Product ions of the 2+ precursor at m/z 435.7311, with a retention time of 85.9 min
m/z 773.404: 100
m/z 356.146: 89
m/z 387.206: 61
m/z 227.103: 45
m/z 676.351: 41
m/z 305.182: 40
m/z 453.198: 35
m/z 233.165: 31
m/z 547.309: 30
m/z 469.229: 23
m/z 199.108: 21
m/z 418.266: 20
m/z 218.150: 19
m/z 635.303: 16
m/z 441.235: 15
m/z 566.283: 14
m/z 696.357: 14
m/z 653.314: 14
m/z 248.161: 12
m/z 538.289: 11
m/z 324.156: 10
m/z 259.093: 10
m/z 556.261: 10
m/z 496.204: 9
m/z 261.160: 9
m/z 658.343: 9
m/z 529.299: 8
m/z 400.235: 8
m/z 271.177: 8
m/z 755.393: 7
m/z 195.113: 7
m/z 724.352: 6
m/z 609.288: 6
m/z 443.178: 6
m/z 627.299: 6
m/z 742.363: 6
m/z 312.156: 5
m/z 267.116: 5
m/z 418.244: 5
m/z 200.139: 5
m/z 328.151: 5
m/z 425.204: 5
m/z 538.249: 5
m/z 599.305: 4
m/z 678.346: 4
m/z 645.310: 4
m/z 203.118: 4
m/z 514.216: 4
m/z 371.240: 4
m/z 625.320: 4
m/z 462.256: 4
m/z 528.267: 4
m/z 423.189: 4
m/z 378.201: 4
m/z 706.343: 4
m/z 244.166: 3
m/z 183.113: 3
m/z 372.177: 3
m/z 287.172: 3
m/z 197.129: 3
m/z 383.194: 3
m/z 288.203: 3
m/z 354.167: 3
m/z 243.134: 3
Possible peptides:
  PPEEISAK (0.99)
Modifications: none
Molecular formula: C38H63N9O14
Monoisotopic mass: 869.4494 Da
Mass error: -2.1 ppm
Protein match: Phytoene desaturase (CT0807, Q8KE83)
Species: Chlorobaculum tepidum
Precursor neutral mass: 869.448 Da
Assigned peaks: 195.11 [b2] | 199.11 [int PE-28] | 200.14 [y2-18] | 218.15 [y2] | 227.10 [int PE] | 243.13 [int EI] | 259.09 [int EE] | 287.17 [y3-18] | 305.18 [y3] | 324.16 [b3] | 354.17 [int EEI-18] | 356.15 [int PEE] | 372.18 [int EEI] | 378.20 [y7-18^2] | 387.21 [y7^2] | 418.27 [y4] | 425.20 [a4] | 453.20 [b4] | 469.23 [int PEEI] | 529.30 [y5-18] | 538.29 [a5] | 547.31 [y5] | 556.26 [int PEEIS] | 566.28 [b5] | 625.32 [a6] | 627.30 [int PEEISA] | 635.30 [b6-18] | 653.31 [b6] | 658.34 [y6-18] | 676.35 [y6] | 696.36 [a7] | 706.34 [b7-18] | 724.35 [b7] | 755.39 [y7-18] | 773.40 [y7]

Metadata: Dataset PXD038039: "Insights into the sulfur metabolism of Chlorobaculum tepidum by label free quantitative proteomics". Sample species: Chlorobaculum tepidum TLS. Experimental condition: material: whole cell lysate; time: 40 hours post incubation. Proteins were digested with trypsin. Fragmentation technique: HCD.